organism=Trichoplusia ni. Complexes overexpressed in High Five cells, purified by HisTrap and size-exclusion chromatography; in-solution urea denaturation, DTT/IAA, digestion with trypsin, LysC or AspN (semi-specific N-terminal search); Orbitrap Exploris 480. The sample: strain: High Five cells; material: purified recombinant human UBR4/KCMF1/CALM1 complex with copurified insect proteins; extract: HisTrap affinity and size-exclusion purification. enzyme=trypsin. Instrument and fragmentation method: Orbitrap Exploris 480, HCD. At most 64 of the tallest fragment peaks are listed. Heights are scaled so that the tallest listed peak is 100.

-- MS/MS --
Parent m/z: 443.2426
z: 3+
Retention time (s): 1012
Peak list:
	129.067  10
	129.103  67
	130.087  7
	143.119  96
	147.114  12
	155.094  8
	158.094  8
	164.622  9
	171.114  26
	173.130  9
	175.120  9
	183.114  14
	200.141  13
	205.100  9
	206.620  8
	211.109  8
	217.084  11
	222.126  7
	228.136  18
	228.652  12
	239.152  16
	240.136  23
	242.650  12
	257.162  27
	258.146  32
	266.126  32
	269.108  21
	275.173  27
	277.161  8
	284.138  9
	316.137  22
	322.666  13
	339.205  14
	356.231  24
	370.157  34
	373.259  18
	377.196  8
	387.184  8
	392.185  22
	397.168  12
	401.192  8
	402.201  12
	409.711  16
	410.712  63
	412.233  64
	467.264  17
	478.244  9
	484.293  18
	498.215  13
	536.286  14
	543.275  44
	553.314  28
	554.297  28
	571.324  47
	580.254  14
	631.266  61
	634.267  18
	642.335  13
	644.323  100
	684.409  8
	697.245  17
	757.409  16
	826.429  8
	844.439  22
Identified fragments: y_1 147.114; y_2 275.173; y_3 412.233; y_3++ 206.620; y_4 543.275; y_5 644.323; y_5++ 322.666; y_6 757.409; y_7 844.439; y_9++ 536.286; b_2 257.162; b_3 356.231; b_4 484.293; b_4++ 242.650; b_5 571.324; b_6 684.409; y_1-H2O 129.103; y_1-NH3 130.087; y_2-NH3 258.146; y_7-H2O 826.429; y_8-NH3++ 478.244; b_2-H2O 239.152; b_2-NH3 240.136; b_3-NH3 339.205; b_4-NH3 467.264; b_5-H2O 553.314; b_5-NH3 554.297; b_5-H2O++ 277.161; int(QV-CO) 200.141; int(QV) 228.136; int(HQ) 266.126; int(MH) 269.108; int(TMH) 370.157; int(MHQ) 397.168; int(TMHQ) 498.215
Top candidate: KQVQSLTMHQK [0.99]
Modifications: none
Error: -1.4 ppm
Share of listed intensity explained: 61%
Species: Trichoplusia ni
Neutral mass: 1326.706 Da
Order not shown by the fragments: K1-Q2